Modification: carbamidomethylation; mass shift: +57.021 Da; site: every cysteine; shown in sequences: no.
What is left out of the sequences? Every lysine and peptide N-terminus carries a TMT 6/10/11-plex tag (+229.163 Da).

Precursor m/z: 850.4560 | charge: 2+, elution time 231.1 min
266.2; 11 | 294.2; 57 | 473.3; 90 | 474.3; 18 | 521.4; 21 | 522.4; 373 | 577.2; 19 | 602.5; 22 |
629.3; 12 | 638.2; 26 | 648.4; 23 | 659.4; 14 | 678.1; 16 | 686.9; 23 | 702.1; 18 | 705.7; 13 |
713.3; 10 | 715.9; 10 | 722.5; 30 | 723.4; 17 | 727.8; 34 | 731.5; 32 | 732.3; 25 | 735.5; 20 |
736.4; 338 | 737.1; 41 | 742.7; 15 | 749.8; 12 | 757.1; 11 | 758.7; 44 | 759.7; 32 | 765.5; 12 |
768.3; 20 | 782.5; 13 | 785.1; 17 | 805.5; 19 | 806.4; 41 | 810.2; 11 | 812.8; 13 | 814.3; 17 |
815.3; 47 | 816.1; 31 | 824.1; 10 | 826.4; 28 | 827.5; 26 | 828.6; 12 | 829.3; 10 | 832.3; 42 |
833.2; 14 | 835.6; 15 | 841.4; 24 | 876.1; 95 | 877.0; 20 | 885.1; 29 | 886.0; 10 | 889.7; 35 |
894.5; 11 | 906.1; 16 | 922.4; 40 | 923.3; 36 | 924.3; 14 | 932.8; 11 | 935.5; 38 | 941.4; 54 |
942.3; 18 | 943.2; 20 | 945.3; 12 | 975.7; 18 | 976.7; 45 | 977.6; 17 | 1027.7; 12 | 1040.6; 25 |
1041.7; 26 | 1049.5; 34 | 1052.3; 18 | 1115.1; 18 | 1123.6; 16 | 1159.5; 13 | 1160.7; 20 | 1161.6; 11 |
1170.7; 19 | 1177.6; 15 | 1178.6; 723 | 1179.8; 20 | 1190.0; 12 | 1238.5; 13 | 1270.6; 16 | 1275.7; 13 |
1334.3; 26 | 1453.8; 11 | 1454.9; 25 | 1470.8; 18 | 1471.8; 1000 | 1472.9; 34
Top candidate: SLFASAENEPPVPL
Estimated confidence: 99%
Modifications: only the fixed ones; Precursor mass error: -3.3 ppm; Bond coverage: 7 of 13; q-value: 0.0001; Organism: Rattus norvegicus; Measured neutral mass: 1698.897 Da
Fragment annotation:
- 522.4: y5
- 648.4: b4
- 735.5: b5
- 806.4: b6
- 935.5: b7
- 1049.5: b8
- 1160.7: b9-H2O
- 1178.6: b9
- 1179.8: b9 isotope
- 1454.9: b12-NH3
- 1471.8: b12
- 1472.9: b12 isotope

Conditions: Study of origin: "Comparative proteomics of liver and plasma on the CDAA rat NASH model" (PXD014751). The sample was taken from Rattus norvegicus. Conditions of this sample: strain: Han Wistar (RjHan:WI); time: 12 weeks on diet; diet: CDAA and CSAA animals mixed in one TMT plex. The proteins had been digested by trypsin. Fragmentation: CID; instrument: Orbitrap Fusion Lumos. Fragments were measured at unit resolution, so match them within 0.5 m/z.